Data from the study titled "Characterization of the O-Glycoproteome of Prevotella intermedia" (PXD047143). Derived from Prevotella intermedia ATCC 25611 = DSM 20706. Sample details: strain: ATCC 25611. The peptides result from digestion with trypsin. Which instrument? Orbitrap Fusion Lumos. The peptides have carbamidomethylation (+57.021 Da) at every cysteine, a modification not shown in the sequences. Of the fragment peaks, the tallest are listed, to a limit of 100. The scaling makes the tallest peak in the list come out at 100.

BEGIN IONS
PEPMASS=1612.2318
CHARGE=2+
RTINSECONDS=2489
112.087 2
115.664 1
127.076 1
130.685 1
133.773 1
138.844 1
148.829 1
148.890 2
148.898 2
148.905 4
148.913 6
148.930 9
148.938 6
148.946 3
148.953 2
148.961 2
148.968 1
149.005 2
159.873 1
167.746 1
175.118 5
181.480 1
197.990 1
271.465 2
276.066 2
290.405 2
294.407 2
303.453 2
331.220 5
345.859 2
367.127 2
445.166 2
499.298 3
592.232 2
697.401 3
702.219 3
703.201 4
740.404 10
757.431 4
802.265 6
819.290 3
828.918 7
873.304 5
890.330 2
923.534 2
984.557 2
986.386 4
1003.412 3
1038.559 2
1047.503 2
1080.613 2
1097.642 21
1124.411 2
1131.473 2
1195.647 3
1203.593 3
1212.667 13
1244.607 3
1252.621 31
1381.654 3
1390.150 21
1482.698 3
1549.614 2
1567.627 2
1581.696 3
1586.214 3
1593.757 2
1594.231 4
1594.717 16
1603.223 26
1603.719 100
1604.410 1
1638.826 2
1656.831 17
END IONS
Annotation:
ion	m/z
prec-NH3^2+	1603.719
y23^2+	1252.621
prec-H2O^2+	1603.223
y25^2+	1390.150
y9	1097.642
y15	1656.831
y10	1212.667
y6-NH3	740.404
y15^2+	828.918
b7-NH3	802.265
y2	331.220
y1	175.118
b8-NH3	873.304
y6	757.431
b6-NH3	703.201
b9-NH3	986.386
y10-NH3	1195.647
b7	819.290
b6-H2O	702.219
b9	1003.412
b14-H2O	1549.614
b10	1131.473
b4	445.166
y8	984.557
y9-NH3	1080.613
y15-H2O	1638.826
b14	1567.627
b8	890.330
DC internal	276.066
R-NH3 immonium	112.087
Possible sequences: {"QNSDCDVAIQGYTDASGNDDINIPLSERR": 0.90}
Modified residues: only the fixed ones
Intensity explained: 72%
Cleavages seen: 13 of 28
Neutral mass: 3222.449 Da
Stretches of unproven order: Q1-D4, C5-D6, G11-D14, A15-D19, N22-I23, P24-E27